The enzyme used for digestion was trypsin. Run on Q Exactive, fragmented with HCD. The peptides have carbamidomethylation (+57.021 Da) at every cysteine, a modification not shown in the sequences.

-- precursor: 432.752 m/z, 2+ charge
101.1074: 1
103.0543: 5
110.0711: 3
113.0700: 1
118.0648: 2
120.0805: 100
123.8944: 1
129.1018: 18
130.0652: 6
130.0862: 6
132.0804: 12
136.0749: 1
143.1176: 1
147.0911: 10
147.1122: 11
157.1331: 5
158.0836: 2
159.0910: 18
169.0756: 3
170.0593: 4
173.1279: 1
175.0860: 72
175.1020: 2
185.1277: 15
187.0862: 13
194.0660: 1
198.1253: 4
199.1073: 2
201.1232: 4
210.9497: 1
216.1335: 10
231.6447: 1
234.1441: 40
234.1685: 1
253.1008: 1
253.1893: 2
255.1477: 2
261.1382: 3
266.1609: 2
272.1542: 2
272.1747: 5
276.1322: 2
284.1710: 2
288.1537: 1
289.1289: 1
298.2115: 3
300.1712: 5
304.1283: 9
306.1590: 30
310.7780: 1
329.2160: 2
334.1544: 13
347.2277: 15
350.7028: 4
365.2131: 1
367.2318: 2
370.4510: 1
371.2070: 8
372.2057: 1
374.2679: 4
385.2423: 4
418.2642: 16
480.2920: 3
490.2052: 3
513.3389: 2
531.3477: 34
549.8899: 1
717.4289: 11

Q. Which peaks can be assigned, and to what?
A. y1 147.1122 | y2 234.1441 | y3 347.2277 | y4 418.2642 | y5 531.3477 | y6 717.4289 | b2 334.1544 | y1-H2O 129.1018 | y1-NH3 130.0862 | y2-H2O 216.1335 | y3-H2O 329.2160 | y4-NH3++ 201.1232 | y5-H2O 513.3389 | y6-NH3++ 350.7028 | a2 306.1590 | int LA-CO 157.1331 | int LA 185.1277 | int WL-CO 272.1747 | int LAL 298.2115 | int WL 300.1712 | int WLA 371.2070 | int LALS 385.2423 | K immonium 101.1074 | F immonium 120.0805 | W immonium 159.0910

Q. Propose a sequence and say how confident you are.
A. FWLALSK
Probability: 99%
Competing matches: none

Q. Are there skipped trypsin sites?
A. No.

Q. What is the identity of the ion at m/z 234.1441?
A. m/z 234.1441 = y2; the last 2 residues (SK), charge 1+.